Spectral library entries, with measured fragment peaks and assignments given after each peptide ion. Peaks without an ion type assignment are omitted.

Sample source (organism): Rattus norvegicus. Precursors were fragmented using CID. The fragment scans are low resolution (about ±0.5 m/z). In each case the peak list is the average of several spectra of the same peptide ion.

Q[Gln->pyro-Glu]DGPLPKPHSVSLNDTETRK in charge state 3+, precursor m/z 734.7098
picco 353.10 int. 78 a4
picco 404.10 int. 174 y3
picco 477.40 int. 162 b9^2
picco 494.20 int. 174 b5
picco 521.00 int. 196 b10^2
picco 570.60 int. 132 b11^2 or y15^3
picco 634.40 int. 544 y5
picco 635.40 int. 166 y5 M+1
picco 659.70 int. 956 y18^3
picco 670.50 int. 150 b13^2
picco 742.50 int. 209 y13^2
picco 749.40 int. 129 y6
picco 785.10 int. 603 b15^2
picco 854.90 int. 999 y15^2
picco 863.40 int. 427 y7
picco 864.40 int. 126 y7 M+1
picco 900.00 int. 92 b17^2
picco 953.60 int. 82 b9
picco 976.60 int. 179 y8
picco 1028.50 int. 214 b19^2
picco 1063.50 int. 291 y9
picco 1064.50 int. 128 y9 M+1
Assignment confidence: secure

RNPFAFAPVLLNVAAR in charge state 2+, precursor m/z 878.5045
picco 254.20 int. 41 b2-NH3
picco 515.30 int. 41 b4
picco 643.40 int. 41 y6
picco 716.40 int. 51 b6-NH3
picco 720.60 int. 97 b13^2
picco 733.40 int. 114 b6
picco 734.40 int. 44 b6 M+1
picco 756.40 int. 55 y7
picco 776.40 int. 69 a7
picco 786.30 int. 60 b7-H2O
picco 787.40 int. 69 b7-NH3
picco 804.40 int. 253 b7
picco 805.50 int. 101 b7 M+1
picco 869.90 int. 999 precursor-H2O^2
picco 901.50 int. 62 b8
picco 952.60 int. 290 y9
picco 953.60 int. 120 y9 M+1
picco 1000.50 int. 174 b9
picco 1001.50 int. 82 b9 M+1
picco 1023.60 int. 146 y10
picco 1024.60 int. 72 y10 M+1
picco 1085.60 int. 40 a10
picco 1113.60 int. 123 b10
picco 1114.60 int. 72 b10 M+1
picco 1170.70 int. 159 y11
picco 1198.70 int. 42 a11
picco 1226.70 int. 89 b11
picco 1227.70 int. 55 b11 M+1
picco 1241.70 int. 95 y12
picco 1242.70 int. 65 y12 M+1
picco 1340.70 int. 74 b12
picco 1341.60 int. 57 b12 M+1
picco 1439.80 int. 52 b13
picco 1440.80 int. 40 b13 M+1
picco 1485.80 int. 542 y14
picco 1486.80 int. 420 y14 M+1
picco 1510.80 int. 42 b14
picco 1553.90 int. 69 a15
picco 1581.80 int. 165 b15
picco 1599.80 int. 271 y15
picco 1600.90 int. 208 y15 M+1
Assignment confidence: secure

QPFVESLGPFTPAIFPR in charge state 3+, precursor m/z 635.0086
picco 272.20 int. 48 y2
picco 350.80 int. 373 y6^2
picco 419.30 int. 251 y3
picco 455.20 int. 87 b4-NH3
picco 523.40 int. 195 y9^2
picco 532.40 int. 127 y4
picco 543.00 int. 313 b10-H2O^2 or y10-H2O^2
picco 552.00 int. 299 y10^2 or b10^2
picco 584.30 int. 107 b5-NH3
picco 593.30 int. 268 b11-H2O^2
picco 602.30 int. 999 b11^2
picco 608.30 int. 50 y11^2
picco 700.40 int. 881 y6
picco 701.50 int. 132 y6 M+1
picco 707.50 int. 172 y13-H2O^2
picco 716.40 int. 46 y13^2
picco 742.90 int. 372 b14^2
picco 801.40 int. 182 y7 or b7
picco 858.40 int. 136 b8
picco 1203.50 int. 185 b11
picco 1204.60 int. 60 b11 M+1
Assignment confidence: secure

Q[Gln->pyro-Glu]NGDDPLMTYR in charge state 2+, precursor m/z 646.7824
picco 283.10 int. 21 b3
picco 338.20 int. 391 y2
picco 381.10 int. 64 b4-NH3
picco 382.00 int. 17 b4-NH3 M+1
picco 398.10 int. 59 b4
picco 439.30 int. 999 y3
picco 440.30 int. 127 y3 M+1
picco 495.20 int. 85 b5-H2O
picco 496.10 int. 207 b5-NH3
picco 497.20 int. 33 b5-NH3 M+1
picco 513.20 int. 483 b5
picco 514.20 int. 70 b5 M+1
picco 552.30 int. 61 y4-H2O
picco 553.40 int. 20 y4-H2O M+1
picco 570.30 int. 441 y4
picco 571.30 int. 83 y4 M+1
picco 593.20 int. 20 b6-NH3
picco 610.20 int. 70 b6
picco 611.20 int. 21 b6 M+1
picco 637.80 int. 281 precursor-H2O^2
picco 683.40 int. 30 y5
picco 705.40 int. 45 b7-H2O
picco 706.20 int. 80 b7-NH3
picco 707.20 int. 19 b7-NH3 M+1
picco 723.20 int. 426 b7
picco 724.30 int. 102 b7 M+1
picco 762.40 int. 174 y6-H2O
picco 780.50 int. 957 y6
picco 781.50 int. 275 y6 M+1
picco 826.40 int. 33 a8
picco 836.30 int. 48 b8-H2O
picco 877.50 int. 27 y7-H2O
picco 895.50 int. 167 y7
picco 896.50 int. 56 y7 M+1
picco 937.30 int. 88 b9-H2O
picco 955.30 int. 217 b9
picco 956.30 int. 73 b9 M+1
picco 1010.50 int. 35 y8
picco 1067.50 int. 36 y9
Assignment confidence: secure